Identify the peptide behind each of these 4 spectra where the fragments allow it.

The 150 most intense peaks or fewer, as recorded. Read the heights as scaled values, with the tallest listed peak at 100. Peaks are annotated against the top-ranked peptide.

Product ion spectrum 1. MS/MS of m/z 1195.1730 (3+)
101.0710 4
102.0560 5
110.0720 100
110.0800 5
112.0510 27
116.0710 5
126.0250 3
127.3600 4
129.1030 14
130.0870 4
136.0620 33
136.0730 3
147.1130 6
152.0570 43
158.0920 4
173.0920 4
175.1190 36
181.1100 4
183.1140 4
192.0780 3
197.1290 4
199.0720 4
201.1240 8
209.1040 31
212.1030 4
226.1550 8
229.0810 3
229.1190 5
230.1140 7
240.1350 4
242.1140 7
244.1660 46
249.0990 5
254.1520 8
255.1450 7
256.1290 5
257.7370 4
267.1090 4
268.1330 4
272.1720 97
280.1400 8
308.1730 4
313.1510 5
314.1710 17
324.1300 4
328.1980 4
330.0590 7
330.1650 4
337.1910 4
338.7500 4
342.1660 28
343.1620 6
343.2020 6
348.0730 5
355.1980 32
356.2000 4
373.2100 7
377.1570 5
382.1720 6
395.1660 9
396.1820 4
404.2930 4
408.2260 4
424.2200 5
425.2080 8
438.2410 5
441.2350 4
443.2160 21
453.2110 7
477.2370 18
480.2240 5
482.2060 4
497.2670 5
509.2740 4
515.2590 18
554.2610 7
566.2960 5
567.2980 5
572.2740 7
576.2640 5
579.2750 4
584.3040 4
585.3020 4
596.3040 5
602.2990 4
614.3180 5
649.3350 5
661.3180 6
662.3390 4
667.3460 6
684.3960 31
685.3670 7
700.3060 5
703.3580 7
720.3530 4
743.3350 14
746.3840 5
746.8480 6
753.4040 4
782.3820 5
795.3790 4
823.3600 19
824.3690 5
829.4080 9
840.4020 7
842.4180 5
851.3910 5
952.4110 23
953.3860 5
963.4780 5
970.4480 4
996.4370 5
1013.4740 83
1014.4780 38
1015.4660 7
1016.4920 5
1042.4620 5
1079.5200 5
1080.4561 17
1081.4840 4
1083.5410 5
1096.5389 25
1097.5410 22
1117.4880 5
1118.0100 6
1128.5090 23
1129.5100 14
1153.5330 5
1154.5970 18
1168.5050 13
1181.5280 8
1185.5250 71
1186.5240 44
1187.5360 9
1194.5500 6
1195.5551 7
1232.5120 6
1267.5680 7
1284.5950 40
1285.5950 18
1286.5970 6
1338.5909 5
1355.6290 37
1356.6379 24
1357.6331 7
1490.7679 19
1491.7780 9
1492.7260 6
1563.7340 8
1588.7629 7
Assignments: nothing assigned
Candidates, best first: no peptide assigned

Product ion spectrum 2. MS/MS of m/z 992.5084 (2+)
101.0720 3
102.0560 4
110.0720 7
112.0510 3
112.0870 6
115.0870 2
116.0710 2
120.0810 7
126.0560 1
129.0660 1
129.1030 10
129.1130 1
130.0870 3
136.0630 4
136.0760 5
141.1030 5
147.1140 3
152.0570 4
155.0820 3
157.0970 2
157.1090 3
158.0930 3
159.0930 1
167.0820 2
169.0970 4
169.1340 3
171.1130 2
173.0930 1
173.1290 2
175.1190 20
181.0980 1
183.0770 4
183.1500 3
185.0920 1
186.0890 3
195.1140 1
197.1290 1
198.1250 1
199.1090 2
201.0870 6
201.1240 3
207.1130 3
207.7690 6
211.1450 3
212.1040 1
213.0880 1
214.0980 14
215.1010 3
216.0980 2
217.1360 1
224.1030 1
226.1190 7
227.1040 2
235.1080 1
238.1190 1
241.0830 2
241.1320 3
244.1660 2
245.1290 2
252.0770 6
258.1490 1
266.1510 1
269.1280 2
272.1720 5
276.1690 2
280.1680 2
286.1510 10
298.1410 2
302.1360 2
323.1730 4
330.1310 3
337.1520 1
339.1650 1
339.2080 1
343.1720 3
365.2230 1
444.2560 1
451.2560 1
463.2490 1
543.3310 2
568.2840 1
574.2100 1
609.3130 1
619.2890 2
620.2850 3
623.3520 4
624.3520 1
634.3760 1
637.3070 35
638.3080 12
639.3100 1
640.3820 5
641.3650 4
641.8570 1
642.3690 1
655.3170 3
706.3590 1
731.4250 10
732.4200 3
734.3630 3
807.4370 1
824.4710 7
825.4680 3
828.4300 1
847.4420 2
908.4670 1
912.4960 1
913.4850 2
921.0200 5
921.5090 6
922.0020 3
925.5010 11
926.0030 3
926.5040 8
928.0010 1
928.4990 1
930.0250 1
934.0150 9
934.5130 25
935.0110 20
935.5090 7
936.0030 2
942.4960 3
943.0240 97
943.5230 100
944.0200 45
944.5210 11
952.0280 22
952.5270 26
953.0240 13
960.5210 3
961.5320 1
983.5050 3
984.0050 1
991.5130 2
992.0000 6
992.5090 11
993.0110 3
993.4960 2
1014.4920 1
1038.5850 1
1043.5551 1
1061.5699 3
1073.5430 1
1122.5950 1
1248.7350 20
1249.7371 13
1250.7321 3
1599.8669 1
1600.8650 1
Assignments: nothing assigned
Candidates, best first: unidentified

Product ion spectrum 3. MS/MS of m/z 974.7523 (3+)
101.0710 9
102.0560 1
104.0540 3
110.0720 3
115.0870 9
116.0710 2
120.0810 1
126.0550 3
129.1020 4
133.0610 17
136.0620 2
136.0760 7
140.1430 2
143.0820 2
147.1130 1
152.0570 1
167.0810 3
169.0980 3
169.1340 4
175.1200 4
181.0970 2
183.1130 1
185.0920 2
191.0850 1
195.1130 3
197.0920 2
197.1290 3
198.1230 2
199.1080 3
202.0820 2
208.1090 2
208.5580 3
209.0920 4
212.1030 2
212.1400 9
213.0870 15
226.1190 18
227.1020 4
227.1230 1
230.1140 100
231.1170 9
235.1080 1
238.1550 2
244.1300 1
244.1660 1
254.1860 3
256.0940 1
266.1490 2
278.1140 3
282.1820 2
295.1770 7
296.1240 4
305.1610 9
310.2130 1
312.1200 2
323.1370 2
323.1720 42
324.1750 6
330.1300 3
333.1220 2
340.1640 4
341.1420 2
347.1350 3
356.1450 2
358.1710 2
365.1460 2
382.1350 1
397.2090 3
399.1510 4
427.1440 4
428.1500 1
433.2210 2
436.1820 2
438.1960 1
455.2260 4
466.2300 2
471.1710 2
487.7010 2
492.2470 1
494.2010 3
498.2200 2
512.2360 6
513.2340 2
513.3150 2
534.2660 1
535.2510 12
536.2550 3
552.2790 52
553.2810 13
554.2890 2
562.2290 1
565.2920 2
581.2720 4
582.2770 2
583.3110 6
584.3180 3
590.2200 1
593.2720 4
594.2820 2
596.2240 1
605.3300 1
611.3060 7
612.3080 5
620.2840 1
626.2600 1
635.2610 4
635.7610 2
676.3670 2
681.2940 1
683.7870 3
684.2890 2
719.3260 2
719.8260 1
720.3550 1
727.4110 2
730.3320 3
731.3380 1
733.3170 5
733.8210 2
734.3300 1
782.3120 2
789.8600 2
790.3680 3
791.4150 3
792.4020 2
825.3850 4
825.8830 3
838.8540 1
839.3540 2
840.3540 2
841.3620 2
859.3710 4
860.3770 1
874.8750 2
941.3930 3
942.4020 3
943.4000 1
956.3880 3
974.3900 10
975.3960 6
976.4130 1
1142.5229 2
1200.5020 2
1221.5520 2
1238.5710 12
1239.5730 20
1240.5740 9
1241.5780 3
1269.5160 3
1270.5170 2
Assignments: nothing assigned
Candidates, best first: unidentified

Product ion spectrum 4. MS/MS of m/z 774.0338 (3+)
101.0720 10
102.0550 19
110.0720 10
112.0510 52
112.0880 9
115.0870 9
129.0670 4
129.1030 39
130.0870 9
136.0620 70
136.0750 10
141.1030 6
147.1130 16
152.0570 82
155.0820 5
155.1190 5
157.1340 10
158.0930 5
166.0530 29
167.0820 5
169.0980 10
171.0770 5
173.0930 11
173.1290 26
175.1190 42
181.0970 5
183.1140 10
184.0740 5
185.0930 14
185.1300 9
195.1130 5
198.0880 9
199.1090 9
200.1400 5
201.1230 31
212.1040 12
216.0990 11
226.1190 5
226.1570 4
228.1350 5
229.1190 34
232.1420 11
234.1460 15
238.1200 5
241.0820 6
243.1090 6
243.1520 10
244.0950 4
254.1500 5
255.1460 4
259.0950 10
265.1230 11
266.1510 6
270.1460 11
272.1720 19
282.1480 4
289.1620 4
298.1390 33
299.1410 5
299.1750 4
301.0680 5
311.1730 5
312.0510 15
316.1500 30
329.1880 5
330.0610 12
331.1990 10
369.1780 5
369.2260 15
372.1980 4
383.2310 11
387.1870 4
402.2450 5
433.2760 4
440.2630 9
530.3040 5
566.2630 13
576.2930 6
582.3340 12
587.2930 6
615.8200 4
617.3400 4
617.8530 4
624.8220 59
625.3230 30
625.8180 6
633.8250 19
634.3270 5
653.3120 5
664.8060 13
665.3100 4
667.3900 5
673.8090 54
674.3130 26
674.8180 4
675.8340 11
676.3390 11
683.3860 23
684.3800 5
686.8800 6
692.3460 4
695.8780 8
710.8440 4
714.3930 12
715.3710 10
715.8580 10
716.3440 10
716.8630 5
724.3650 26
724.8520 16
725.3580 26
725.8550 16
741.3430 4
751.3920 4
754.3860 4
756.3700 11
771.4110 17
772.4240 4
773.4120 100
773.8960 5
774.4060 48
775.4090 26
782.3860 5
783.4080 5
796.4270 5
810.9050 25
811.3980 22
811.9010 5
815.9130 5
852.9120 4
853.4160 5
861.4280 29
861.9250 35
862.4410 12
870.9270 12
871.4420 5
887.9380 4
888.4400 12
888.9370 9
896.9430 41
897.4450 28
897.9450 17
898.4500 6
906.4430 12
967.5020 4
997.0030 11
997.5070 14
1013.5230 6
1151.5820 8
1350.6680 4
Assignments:
| m/z | ion |
|---|---|
| 175.1190 | y(1) |
| 272.1720 | y(2) |
| 102.0550 | E immonium |
| 664.8060 | y(11)(2+) |
| 173.0930 | b(2) |
| 383.2310 | b(4) |
| 270.1460 | b(3) |
| 756.3700 | b(13)(2+) |
| 110.0720 | H immonium |
| 101.0720 | Q immonium |
| 112.0880 | R-17 immonium |
| 155.0820 | b(2)-18 |
| 158.0930 | y(1)-17 |
| 255.1460 | y(2)-17 |
| 665.3100 | y(11)(2+) 13C |
Candidates, best first:
1. TAPIQSQEHTFRDM[Oxidation]M[Oxidation]VSGPR | 65%

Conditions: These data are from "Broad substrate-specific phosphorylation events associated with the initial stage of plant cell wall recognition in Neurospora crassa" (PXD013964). Source species: Neurospora crassa. Digested with trypsin. The instrument used was Q Exactive.